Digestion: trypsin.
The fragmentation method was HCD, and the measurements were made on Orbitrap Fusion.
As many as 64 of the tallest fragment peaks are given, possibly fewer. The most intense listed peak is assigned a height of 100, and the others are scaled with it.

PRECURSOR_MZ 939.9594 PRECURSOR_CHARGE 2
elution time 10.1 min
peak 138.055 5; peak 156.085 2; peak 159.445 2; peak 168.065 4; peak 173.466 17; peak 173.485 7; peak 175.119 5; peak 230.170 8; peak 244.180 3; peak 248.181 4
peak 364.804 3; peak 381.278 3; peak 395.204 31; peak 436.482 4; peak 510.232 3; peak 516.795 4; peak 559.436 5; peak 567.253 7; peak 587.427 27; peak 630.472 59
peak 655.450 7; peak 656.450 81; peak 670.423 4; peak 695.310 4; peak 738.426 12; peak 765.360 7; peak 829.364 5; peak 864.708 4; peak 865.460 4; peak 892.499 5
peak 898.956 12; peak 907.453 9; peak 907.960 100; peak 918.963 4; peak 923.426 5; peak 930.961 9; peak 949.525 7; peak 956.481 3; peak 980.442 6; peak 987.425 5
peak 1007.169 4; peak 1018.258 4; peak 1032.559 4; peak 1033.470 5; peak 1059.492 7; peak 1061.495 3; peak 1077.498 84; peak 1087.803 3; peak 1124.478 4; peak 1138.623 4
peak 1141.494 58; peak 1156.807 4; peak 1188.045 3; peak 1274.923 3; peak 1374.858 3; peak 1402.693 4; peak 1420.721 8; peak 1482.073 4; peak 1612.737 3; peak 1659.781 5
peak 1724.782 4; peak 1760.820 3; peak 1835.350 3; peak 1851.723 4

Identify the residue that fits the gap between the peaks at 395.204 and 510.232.
Taking the difference yields 115.028, in agreement with aspartate (D), residue mass 115.027.

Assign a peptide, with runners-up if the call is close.
1. (tmt)-K(tmt)C(triox)PGGTATM(ox)DGYR (confidence 0.90)

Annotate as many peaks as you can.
{"y1+": 175.12, "whole tag": 230.17, "y3+": 395.20, "y4+": 510.23, "a1+": 559.44, "b1+": 587.43, "b2+": 738.43, "y7-CH4SO+": 765.36, "y7+": 829.36, "b4+": 892.50, "p-CH4SO++": 907.96, "y9-CH4SO+": 923.43, "p-H2O++": 930.96, "b5+": 949.53, "y10-CH4SO+": 980.44, "y9+": 987.43, "b6-H2O+": 1032.56, "y11-CH4SO+": 1077.50, "y11-NH3+": 1124.48, "y11+": 1141.49, "b10-CH4SO+": 1420.72}

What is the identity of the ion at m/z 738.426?
The peak at m/z 738.426 belongs to b2+, i.e. the first 2 residues (KC), charge 1+.